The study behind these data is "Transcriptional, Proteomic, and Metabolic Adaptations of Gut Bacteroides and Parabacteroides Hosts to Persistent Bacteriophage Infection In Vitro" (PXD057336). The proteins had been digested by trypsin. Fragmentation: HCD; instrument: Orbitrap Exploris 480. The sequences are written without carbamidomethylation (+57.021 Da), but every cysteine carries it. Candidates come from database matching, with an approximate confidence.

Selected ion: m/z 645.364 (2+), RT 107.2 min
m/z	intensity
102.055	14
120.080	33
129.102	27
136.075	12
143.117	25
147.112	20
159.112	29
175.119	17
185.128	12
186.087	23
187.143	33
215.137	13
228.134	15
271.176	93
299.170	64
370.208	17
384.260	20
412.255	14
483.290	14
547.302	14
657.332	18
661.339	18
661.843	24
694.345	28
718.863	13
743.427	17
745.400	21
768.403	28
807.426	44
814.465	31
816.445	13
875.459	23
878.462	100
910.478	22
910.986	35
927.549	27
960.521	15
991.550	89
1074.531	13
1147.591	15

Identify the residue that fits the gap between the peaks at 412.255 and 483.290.
The separation is 71.035, consistent with alanine (A) at residue mass 71.037.

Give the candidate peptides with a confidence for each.
1. AGGIIAIM(+15.99)SELAK 0.90

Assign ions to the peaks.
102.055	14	Imm-E
120.080	33	?
129.102	27	y1-H2O
136.075	12	?
143.117	25	?
147.112	20	y1
159.112	29	?
175.119	17	?
185.128	12	?
186.087	23	b3
187.143	33	?
215.137	13	?
228.134	15	GGI internal
271.176	93	a4
299.170	64	b4
370.208	17	?
384.260	20	a5
412.255	14	b5
483.290	14	b6
547.302	14	y5
657.332	18	?
661.339	18	?
661.843	24	?
694.345	28	y6
718.863	13	?
743.427	17	y7-CH4SO
745.400	21	?
768.403	28	?
807.426	44	y7
814.465	31	y8-CH4SO
816.445	13	?
875.459	23	?
878.462	100	y8
910.478	22	?
910.986	35	?
927.549	27	y9-CH4SO
960.521	15	?
991.550	89	y9
1074.531	13	?
1147.591	15	?

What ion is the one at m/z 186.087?
The signal at m/z 186.087 is annotated b3: the first 3 residues (AGG), charge 1+.